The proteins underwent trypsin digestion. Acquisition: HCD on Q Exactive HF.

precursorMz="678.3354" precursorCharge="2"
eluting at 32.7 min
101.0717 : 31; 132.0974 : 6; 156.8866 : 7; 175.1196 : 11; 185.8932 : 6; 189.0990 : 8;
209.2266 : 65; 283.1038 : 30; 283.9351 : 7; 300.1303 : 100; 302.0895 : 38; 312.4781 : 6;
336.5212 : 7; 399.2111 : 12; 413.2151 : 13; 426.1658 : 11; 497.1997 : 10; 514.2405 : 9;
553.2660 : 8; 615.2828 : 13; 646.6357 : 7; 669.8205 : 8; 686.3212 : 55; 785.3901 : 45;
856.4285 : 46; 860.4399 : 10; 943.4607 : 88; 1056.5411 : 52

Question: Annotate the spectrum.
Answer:
- 175.12: y(1)+
- 399.21: y(3)+
- 514.24: y(4)+
- 615.28: y(5)+
- 686.32: y(6)+
- 785.39: y(7)+
- 856.43: y(8)+
- 943.46: y(9)+
- 1056.54: y(10)+
- 300.13: b(3)+
- 413.22: b(4)+
- 283.10: b(3)-NH3+
- 669.82: precursor-NH3++
- 101.07: imm. Q

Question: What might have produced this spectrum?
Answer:
* NGQLSAVATDSHR (99%)